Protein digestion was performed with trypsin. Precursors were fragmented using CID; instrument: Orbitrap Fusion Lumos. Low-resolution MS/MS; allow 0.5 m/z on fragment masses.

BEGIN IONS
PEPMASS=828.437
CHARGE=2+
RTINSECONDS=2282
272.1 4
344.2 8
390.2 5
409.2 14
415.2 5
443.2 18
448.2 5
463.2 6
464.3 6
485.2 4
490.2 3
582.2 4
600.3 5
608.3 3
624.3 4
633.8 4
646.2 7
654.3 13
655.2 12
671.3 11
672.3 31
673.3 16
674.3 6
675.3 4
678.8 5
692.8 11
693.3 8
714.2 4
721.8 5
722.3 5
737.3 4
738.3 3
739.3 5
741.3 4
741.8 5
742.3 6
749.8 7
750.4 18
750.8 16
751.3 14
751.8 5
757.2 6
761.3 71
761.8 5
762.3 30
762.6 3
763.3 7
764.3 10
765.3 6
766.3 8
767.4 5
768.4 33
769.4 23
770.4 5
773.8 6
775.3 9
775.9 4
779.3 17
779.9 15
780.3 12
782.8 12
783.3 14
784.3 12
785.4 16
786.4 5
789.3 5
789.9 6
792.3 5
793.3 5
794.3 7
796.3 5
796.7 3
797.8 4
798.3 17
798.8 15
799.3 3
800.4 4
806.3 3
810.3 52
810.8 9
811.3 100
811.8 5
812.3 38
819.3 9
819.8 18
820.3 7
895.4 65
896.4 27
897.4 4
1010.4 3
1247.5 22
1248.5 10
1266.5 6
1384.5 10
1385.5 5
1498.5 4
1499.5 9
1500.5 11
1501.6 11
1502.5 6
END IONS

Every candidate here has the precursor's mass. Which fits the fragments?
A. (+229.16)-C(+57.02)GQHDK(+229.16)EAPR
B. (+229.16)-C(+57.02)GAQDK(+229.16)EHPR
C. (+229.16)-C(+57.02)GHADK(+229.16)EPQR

Answer: B

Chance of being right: 0.95
Matched peaks: y2+ 272.1 | y3+ 409.2 | y5+ 895.4 | y5++ 448.2 | y6+ 1010.4 | y9+ 1266.5 | y9++ 633.8 | b1+ 390.2 | b4+ 646.2 | b5+ 761.3 | b7+ 1247.5 | b8+ 1384.5 | b8++ 692.8 | a3+ 490.2 | p-H2O++ 819.3 | y5+ iso1 896.4 | b7+ iso1 1248.5 | b8+ iso1 1385.5